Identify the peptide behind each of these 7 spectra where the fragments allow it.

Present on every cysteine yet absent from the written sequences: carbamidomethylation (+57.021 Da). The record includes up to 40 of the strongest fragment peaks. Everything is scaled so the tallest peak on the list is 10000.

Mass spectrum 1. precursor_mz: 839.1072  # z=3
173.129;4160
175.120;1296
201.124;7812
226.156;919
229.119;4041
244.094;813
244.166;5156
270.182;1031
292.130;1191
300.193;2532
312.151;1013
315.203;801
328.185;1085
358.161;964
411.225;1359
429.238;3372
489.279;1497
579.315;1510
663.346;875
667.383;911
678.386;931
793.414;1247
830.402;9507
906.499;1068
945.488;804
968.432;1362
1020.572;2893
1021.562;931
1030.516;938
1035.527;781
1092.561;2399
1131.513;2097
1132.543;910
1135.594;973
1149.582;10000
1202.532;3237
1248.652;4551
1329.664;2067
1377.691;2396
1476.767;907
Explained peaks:
m/z 175.120: y1
m/z 489.279: y5
m/z 830.402: y8
m/z 1030.516: y10
m/z 1329.664: y13
Ranked matches:
1) ALTYAPTGGIVAAPTTSLPEDIGGSR [toss-up]

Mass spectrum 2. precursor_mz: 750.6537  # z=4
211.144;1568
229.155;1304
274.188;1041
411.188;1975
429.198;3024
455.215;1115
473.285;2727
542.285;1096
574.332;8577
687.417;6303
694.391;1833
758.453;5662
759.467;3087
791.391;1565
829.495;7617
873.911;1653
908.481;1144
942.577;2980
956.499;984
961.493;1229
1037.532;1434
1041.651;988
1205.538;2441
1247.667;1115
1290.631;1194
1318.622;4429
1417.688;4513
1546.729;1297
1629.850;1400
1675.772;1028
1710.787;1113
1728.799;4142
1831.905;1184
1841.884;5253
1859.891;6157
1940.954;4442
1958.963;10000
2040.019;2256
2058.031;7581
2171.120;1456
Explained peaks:
m/z 473.285: y4
m/z 574.332: y5
m/z 687.417: y6
m/z 758.453: y7
m/z 829.495: y8
m/z 942.577: y9
m/z 1041.651: y10
m/z 429.198: b4
m/z 542.285: b5
m/z 1675.772: b15
m/z 873.911: b16++
m/z 1859.891: b17
m/z 1958.963: b18
m/z 2058.031: b19
m/z 2171.120: b20
m/z 411.188: b4-H2O
m/z 1728.799: b16-H2O
m/z 1841.884: b17-H2O
m/z 1940.954: b18-H2O
m/z 2040.019: b19-H2O
m/z 1831.905: a17
m/z 211.144: int. IP
Ranked matches:
1) EALDIPVFHDDQHGTAIVVLAALTNALR [very likely]
Modified residues: none; Molecular formula: C134H215N37O41; Precursor error: -0.6 ppm; Bonds covered: 12 of 27; Protein match: NAD-dependent malic enzyme (SRIMR7_25460, A0ABY3Z5E4)

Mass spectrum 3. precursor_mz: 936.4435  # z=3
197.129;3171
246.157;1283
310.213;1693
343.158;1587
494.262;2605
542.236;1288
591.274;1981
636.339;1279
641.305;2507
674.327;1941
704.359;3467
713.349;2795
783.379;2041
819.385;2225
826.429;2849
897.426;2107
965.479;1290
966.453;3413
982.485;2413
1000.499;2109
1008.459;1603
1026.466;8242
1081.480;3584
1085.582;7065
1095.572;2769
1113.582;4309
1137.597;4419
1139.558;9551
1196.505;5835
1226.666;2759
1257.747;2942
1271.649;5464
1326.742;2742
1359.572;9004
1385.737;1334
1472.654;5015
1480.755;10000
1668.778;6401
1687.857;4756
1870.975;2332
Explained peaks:
m/z 246.157: y2
m/z 591.274: y5
m/z 704.359: y6
m/z 819.385: y7
m/z 966.453: y8
m/z 1081.480: y9
m/z 1196.505: y10
m/z 1359.572: y11
m/z 1472.654: y12
m/z 1668.778: y14
m/z 542.236: b4
m/z 641.305: b5
m/z 783.379: b7
m/z 897.426: b8
m/z 1026.466: b9
m/z 1139.558: b10
m/z 1008.459: b9-H2O
m/z 197.129: int. PV
m/z 310.213: int. LPV
Ranked matches:
1) EFQHVAANELPVLYDDFDLSEEAR [near certain]
Modified residues: none; Molecular formula: C125H183N31O43; Precursor error: +0.0 ppm; Bonds covered: 15 of 23; Protein match: Terpene synthase (cyc2, A0ABY3Z9B0)

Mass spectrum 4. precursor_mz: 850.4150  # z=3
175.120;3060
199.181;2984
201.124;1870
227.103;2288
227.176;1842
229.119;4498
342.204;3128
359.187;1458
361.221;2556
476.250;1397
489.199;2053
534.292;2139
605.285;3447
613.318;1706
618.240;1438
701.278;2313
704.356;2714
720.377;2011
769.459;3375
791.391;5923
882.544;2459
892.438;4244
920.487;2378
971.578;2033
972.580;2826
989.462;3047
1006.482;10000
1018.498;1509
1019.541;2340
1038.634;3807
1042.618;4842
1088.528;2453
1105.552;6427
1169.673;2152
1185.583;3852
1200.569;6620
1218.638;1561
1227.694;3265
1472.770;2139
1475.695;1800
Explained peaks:
m/z 175.120: y1
m/z 361.221: y3
m/z 476.250: y4
m/z 605.285: y5
m/z 704.356: y6
m/z 791.391: y7
m/z 892.438: y8
m/z 1006.482: y9
m/z 1105.552: y10
m/z 1218.638: y11
m/z 229.119: b2
m/z 342.204: b3
m/z 613.318: b6
m/z 989.462: y9-NH3
m/z 1088.528: y10-NH3
m/z 201.124: a2
m/z 227.103: int. EP
m/z 489.199: int. PEFD
m/z 618.240: int. PEFDE
Ranked matches:
1) VELAAEPEFDETLVNTSVEDVSR [near certain]
Modified residues: none; Molecular formula: C109H173N27O43; Precursor error: +2.0 ppm; Bonds covered: 13 of 22; Protein match: Guanylate kinase (gmk, A0ABY3ZAW0)

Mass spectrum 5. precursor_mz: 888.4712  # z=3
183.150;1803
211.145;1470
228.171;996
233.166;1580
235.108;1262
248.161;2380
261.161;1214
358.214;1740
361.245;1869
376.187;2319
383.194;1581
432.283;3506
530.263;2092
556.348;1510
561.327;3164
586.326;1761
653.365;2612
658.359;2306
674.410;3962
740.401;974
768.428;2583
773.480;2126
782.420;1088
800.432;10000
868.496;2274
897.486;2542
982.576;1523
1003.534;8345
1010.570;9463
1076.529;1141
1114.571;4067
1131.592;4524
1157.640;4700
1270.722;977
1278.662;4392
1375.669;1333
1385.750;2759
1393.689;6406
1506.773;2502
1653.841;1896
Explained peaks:
m/z 248.161: y2
m/z 361.245: y3
m/z 432.283: y4
m/z 561.327: y5
m/z 674.410: y6
m/z 773.480: y7
m/z 1003.534: y9
m/z 1131.592: y10
m/z 1278.662: y11
m/z 1393.689: y12
m/z 1506.773: y13
m/z 1653.841: y14
m/z 653.365: b7
m/z 800.432: b8
m/z 897.486: b9
m/z 1010.570: b10
m/z 1157.640: b11
m/z 1270.722: b12
m/z 1385.750: b13
m/z 1114.571: y10-NH3
m/z 1375.669: y12-H2O
m/z 782.420: b8-H2O
m/z 982.576: a10
m/z 183.150: int. PI-CO
m/z 211.145: int. PI
m/z 233.166: int. IF-CO
m/z 261.161: int. IF
m/z 358.214: int. FPI
m/z 376.187: int. FLD
m/z 383.194: int. PVGE
m/z 530.263: int. PVGEF
m/z 586.326: int. PIFLD
Ranked matches:
1) AAKPVGEFPIFLDFQDDVLEALTK [near certain]
Modified residues: none; Molecular formula: C125H191N27O37; Precursor error: +0.9 ppm; Bonds covered: 15 of 23; Protein match: Polyribonucleotide nucleotidyltransferase (pnp, A0ABY3YWZ8)

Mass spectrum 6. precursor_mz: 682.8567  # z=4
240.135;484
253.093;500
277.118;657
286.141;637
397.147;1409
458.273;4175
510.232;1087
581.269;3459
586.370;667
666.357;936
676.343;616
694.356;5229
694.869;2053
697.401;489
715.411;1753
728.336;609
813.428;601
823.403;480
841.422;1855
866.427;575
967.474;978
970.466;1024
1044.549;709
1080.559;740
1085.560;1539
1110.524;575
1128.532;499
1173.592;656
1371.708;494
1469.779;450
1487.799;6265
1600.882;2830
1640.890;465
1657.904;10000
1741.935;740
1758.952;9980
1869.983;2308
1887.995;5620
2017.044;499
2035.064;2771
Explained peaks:
m/z 458.273: y4
m/z 586.370: y5
m/z 715.411: y6
m/z 1085.560: y10
m/z 694.869: y12++
m/z 1487.799: y13
m/z 1600.882: y14
m/z 1657.904: y15
m/z 1758.952: y16
m/z 1887.995: y17
m/z 2035.064: y18
m/z 397.147: b4
m/z 510.232: b5
m/z 581.269: b6
m/z 694.356: b7
m/z 841.422: b8
m/z 970.466: b9
m/z 1128.532: b11
m/z 697.401: y6-H2O
m/z 1371.708: y12-NH3
m/z 1469.779: y13-H2O
m/z 1640.890: y15-NH3
m/z 1741.935: y16-NH3
m/z 1869.983: y17-H2O
m/z 2017.044: y18-H2O
m/z 676.343: b7-H2O
m/z 823.403: b8-H2O
m/z 1110.524: b11-H2O
m/z 813.428: b15-H2O++
m/z 666.357: a7
m/z 253.093: int. HD
m/z 277.118: int. FE
Ranked matches:
1) GSHDLALFETGLVFRPTGDEKPSVR [near certain]
Modified residues: none; Molecular formula: C121H190N34O38; Precursor error: -0.1 ppm; Bonds covered: 14 of 24; Protein match: Phenylalanine--tRNA ligase beta subunit (pheT, A0ABY3ZAC5)

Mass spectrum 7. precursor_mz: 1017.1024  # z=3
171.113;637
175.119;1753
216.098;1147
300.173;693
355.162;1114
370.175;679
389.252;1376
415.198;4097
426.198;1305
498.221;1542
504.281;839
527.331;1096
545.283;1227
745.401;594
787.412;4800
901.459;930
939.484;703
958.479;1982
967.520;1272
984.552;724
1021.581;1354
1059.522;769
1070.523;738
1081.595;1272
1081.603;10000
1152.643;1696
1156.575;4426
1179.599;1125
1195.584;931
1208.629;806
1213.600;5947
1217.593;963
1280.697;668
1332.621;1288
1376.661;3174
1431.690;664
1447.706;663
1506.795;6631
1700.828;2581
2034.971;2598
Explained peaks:
m/z 175.119: y1
m/z 389.252: y3
m/z 504.281: y4
m/z 787.412: y6
m/z 901.459: y7
m/z 958.479: y8
m/z 1059.522: y9
m/z 1156.575: y10
m/z 1213.600: y11
m/z 1376.661: y12
m/z 1447.706: y13
m/z 216.098: b2
m/z 1195.584: y11-H2O
m/z 370.175: int. PTGN
m/z 415.198: int. WDL
Ranked matches:
1) TNMDEFAMGSSTENSAYGPTGNPWDLTR [very likely]
Modified residues: none; Molecular formula: C128H189N35O48S2; Precursor error: -0.4 ppm; Bonds covered: 12 of 27; Protein match: Glutamyl-tRNA(Gln) amidotransferase subunit A (gatA1, A0ABY3YZT0)

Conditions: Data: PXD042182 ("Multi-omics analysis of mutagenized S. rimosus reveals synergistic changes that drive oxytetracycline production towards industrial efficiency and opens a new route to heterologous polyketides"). The specimen is from Streptomyces rimosus subsp. rimosus. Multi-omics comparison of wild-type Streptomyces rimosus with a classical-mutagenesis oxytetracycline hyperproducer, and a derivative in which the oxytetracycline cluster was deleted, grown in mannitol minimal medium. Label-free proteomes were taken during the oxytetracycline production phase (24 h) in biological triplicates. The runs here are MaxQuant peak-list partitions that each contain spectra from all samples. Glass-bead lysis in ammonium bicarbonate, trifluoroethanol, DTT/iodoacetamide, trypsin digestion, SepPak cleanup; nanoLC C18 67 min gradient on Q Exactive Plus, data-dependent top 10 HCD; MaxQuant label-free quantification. Proteolytic enzyme: trypsin. Charge deconvolution was applied to those fragments whose charge was readable.